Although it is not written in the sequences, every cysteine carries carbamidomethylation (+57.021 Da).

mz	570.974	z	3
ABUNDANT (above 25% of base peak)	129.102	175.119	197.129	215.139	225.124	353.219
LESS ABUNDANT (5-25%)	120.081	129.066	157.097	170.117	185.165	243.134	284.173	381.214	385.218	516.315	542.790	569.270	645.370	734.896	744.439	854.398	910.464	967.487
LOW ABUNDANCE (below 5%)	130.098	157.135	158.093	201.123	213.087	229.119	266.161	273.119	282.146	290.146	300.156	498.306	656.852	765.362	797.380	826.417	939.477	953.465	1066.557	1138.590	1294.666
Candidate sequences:
#1 EIGVLDPERADLIDR	good
Mods: none
Matched intensity: 65%
Bond coverage: 7 of 14
Neutral mass: 1709.900 Da
What each peak is:
129.102: int. GV-28
157.097: int. GV
158.093: y1-17
175.119: y1
201.123: int. LD-28
213.087: int. DP
215.139: a2
225.124: b2-18
229.119: int. LD
243.134: b2
273.119: y2-17
282.146: b3-18
290.146: y2
300.156: b3
381.214: b4-18
385.218: y3-18
498.306: y4-18
516.315: y4
542.790: y9^2
569.270: int. PERAD
656.852: y11^2
734.896: y13^2
1066.557: y9-18
1294.666: y11-18

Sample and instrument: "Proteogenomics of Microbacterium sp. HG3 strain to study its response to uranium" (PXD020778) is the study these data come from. Derived from Microbacterium sp. Sample conditions: strain: HG3. The proteins were cleaved with trypsin. Source instrument: Q Exactive HF.